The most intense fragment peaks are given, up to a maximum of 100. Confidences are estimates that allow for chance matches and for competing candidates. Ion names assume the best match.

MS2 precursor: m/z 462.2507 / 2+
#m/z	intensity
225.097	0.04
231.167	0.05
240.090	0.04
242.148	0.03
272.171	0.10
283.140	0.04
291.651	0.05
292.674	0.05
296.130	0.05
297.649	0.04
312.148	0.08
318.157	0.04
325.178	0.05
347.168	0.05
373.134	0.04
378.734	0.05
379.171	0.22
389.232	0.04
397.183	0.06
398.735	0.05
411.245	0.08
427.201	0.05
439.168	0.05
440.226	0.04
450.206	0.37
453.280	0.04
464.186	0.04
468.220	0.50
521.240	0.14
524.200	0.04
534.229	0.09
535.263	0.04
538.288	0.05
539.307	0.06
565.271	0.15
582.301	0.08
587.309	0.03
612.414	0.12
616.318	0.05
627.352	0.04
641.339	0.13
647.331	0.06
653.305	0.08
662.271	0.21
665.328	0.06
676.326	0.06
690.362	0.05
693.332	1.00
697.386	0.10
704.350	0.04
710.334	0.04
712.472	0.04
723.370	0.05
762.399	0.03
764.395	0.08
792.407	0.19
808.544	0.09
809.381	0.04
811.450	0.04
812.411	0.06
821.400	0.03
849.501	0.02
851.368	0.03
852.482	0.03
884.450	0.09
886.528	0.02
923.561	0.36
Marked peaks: 231.167 = y2 | 296.130 = b3 | 397.183 = b4 | 468.220 = b5 | 565.271 = b6 | 283.140 = b6^2+ | 693.332 = b7 | 347.168 = b7^2+ | 792.407 = b8 | 379.171 = b4-18 | 450.206 = b5-18 | 440.226 = a5 | 225.097 = int. SH
Best match: ASHTAPQVL
Estimated confidence: 98%
Alternatives: n/a
Elemental formula: C40H66N12O13; Explained intensity: 44%; Cleavages seen: 6 of 8; Organism: Homo sapiens; Residues whose order the peaks leave open: A1-H3

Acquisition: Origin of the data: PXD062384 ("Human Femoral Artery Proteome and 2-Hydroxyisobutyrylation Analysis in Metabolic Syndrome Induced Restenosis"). The sample analysed here came from Homo sapiens. Enzyme: trypsin. Instrument | timsTOF Pro. Fragments with a clear isotope pattern were recalculated as singly charged ions.